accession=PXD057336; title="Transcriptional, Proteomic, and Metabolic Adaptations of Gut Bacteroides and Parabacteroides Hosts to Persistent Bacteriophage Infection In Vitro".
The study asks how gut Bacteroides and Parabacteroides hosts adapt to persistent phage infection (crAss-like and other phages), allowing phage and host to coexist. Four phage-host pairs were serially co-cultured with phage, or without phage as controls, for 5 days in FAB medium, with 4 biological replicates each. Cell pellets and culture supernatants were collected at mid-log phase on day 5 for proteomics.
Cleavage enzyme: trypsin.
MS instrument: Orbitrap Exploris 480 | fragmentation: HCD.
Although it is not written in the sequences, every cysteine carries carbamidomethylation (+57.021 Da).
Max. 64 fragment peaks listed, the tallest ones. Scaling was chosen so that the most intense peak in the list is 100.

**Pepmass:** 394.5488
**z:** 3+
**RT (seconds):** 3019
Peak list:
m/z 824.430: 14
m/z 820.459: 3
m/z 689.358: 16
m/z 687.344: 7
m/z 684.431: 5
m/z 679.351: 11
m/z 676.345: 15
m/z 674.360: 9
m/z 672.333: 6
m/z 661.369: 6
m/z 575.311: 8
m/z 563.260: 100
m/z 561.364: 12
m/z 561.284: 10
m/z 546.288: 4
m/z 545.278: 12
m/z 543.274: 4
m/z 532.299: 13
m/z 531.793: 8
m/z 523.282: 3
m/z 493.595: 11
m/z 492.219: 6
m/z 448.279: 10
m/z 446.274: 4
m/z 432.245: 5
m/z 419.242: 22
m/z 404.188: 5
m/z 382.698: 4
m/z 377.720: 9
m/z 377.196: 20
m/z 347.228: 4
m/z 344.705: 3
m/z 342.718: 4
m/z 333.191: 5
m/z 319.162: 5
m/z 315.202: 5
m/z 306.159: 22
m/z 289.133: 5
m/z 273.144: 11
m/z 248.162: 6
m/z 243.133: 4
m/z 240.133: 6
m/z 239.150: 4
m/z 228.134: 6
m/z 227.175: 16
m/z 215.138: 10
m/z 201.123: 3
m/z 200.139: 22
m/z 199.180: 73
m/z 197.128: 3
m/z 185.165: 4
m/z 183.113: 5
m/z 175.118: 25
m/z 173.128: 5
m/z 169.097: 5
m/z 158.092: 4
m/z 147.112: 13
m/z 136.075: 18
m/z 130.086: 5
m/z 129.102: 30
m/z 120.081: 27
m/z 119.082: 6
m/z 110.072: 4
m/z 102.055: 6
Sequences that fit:
1) TQKYELLMR, 99%
Mods: none
Elemental formula: C52H88N14O15S
Calculated mass: 1180.6274 Da
Error: -2.4 ppm
Matched intensity: 18%
Cleavages seen: 5 of 8
Protein: Uncharacterized protein (DWX27_04625, A0AAQ0LP21)
Species: Bacteroides intestinalis
Measured neutral mass: 1180.625 Da
Marked peaks:
102.06: imm E
136.08: imm Y
158.09: y1-NH3
175.12: y1
289.13: y2-NH3
306.16: y2
419.24: y3
531.79: y8-H2O++
661.37: y5
824.43: y6